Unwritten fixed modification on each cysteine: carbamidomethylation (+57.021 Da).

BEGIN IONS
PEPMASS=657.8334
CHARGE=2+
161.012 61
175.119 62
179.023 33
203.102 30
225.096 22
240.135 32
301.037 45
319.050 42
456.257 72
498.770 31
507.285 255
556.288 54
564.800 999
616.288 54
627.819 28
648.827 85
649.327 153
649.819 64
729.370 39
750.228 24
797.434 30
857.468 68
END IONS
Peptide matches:
- ADDRKLCPPSR, probability 99%
Modifications: only the fixed ones
Elemental formula: C53H91N19O18S
Monoisotopic mass: 1313.6510 Da
Intensity explained: 85%
Precursor neutral mass: 1313.652 Da
Order not fixed by the main ion series: A1-D2, P8-S10
Assignments:
175.119 → y1+
456.257 → y4+
616.288 → y5+
729.370 → y6+
857.468 → y7+
507.285 → y8++
564.800 → y9++
498.770 → y8-NH3++
556.288 → y9-NH3++
648.827 → precursor-H2O++
649.327 → precursor-NH3++
649.819 → precursor-NH3++ isotope

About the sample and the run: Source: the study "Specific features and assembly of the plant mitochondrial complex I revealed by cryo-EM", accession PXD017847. Source species: Brassica oleracea var. botrytis. Spectrometer: Q Exactive.